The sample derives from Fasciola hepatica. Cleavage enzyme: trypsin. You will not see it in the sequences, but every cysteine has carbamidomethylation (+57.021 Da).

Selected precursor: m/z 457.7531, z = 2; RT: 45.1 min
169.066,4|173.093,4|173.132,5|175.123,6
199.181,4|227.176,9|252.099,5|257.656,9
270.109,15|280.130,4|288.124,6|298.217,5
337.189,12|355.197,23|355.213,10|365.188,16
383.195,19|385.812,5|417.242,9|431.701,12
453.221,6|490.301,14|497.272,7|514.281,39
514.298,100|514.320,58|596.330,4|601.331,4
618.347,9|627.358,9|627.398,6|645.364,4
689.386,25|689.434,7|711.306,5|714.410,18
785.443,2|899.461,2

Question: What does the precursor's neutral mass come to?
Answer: From (m/z − 1.00728) × 2 we get 913.492 Da.

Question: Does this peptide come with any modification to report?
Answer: Modifications to report: none.

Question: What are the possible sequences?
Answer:
* EASIPLER (98%)

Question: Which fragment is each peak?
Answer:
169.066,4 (n/a)|173.093,4 (a2)|173.132,5 (n/a)|175.123,6 (n/a)
199.181,4 (n/a)|227.176,9 (n/a)|252.099,5 (n/a)|257.656,9 (y4++)
270.109,15 (b3-H2O)|280.130,4 (n/a)|288.124,6 (b3)|298.217,5 (n/a)
337.189,12 (n/a)|355.197,23 (n/a)|355.213,10 (n/a)|365.188,16 (n/a)
383.195,19 (b4-H2O)|385.812,5 (n/a)|417.242,9 (y3)|431.701,12 (n/a)
453.221,6 (n/a)|490.301,14 (n/a)|497.272,7 (y4-NH3)|514.281,39 (n/a)
514.298,100 (y4)|514.320,58 (n/a)|596.330,4 (n/a)|601.331,4 (n/a)
618.347,9 (n/a)|627.358,9 (n/a)|627.398,6 (n/a)|645.364,4 (n/a)
689.386,25 (n/a)|689.434,7 (n/a)|711.306,5 (n/a)|714.410,18 (y6)
785.443,2 (y7)|899.461,2 (n/a)